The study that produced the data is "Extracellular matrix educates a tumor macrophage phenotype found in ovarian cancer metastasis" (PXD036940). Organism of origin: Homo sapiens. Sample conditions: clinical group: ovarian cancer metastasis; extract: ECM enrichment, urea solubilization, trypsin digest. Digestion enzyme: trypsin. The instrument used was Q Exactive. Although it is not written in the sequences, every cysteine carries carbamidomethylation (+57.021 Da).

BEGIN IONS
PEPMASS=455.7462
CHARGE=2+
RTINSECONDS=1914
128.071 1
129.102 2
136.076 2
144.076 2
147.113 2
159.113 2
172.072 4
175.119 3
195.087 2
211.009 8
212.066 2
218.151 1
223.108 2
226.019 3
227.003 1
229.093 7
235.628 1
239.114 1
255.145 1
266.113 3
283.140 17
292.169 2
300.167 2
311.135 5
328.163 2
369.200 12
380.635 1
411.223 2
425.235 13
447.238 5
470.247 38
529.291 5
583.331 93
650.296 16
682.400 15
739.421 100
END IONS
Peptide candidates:
* [Carbamyl]-QGVLTHGR - 75%
Neutral mass: 909.478 Da
Explained peaks:
m/z 739.421: y7
m/z 583.331: y5
m/z 470.247: y4
m/z 682.400: y6
m/z 369.200: y3
m/z 229.093: b2
m/z 447.238: parent-NH3^2
m/z 311.135: b3-NH3
m/z 172.072: b1
m/z 175.119: y1
m/z 144.076: a1
m/z 212.066: b2-NH3
m/z 292.169: y5^2
m/z 300.167: a3
m/z 328.163: b3
m/z 195.087: internal HG
m/z 239.114: internal TH
m/z 235.628: y4^2